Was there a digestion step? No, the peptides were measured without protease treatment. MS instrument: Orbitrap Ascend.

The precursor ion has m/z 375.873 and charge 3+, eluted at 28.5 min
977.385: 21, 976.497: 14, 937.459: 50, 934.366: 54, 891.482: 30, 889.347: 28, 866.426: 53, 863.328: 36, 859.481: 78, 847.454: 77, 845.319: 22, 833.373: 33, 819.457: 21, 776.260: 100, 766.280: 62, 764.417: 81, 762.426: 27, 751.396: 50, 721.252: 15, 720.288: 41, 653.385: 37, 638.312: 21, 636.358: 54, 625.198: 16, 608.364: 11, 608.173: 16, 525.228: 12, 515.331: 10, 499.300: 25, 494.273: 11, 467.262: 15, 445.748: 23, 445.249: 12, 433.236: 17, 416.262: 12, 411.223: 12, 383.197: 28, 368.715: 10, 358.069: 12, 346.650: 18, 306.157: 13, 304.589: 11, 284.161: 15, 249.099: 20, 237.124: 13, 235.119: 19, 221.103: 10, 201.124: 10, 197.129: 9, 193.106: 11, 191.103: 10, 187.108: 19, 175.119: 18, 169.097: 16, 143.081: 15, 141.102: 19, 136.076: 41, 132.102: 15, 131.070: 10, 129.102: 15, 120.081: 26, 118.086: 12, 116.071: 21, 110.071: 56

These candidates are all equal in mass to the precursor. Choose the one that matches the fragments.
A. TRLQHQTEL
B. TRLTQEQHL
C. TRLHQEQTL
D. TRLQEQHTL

Answer: A
Count the b and y ions that match: 5 for A, 1 for B, 3 for C and 2 for D.

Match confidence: 0.99
Peak labels:
764.417 → b6+
847.454 → b7-H2O+
110.071 → immonium H
636.358 → b5+
499.300 → b4+
433.236 → b7++
132.102 → y1+
976.497 → b8-H2O+
608.364 → a5+